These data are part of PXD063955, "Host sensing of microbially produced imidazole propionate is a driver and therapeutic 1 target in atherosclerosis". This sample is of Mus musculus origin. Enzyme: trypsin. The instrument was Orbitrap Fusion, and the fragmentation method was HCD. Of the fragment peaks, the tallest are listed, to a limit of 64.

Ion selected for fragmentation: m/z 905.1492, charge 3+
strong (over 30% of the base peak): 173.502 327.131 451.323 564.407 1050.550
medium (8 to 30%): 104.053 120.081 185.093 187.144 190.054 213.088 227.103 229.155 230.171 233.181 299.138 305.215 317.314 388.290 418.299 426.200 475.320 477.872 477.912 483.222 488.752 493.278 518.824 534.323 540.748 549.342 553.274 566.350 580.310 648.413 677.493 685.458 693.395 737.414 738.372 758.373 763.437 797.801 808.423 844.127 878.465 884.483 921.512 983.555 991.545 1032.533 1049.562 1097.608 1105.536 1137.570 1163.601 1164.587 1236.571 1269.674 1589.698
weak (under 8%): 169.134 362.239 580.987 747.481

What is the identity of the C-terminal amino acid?
K, lysine.

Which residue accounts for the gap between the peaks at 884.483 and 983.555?
A residue mass of 99.068, that of valine (V), matches the observed gap of 99.072.

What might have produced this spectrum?
(tmtpro)-GMSLN(deam)LEPDNVGVVVFGNDK(tmtpro)
P(correct): 99%

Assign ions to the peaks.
[(451.323, "y1+"), (566.350, "y2+"), (737.414, "y4+"), (884.483, "y5+"), (983.555, "y6+"), (362.239, "b1+"), (493.278, "b2+"), (580.310, "b3+"), (693.395, "b4+"), (808.423, "b5+"), (921.512, "b6+"), (1050.550, "b7+"), (1032.533, "b7-H2O+"), (327.131, "internal PDN"), (426.200, "internal PDNV"), (483.222, "internal PDNVG"), (104.053, "immonium M"), (120.081, "immonium F"), (305.215, "intact tag")]

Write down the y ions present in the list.
y1, y2, y4, y5 and y6.

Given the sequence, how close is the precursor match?
Calc. m/z 905.1503, error -1.2 ppm.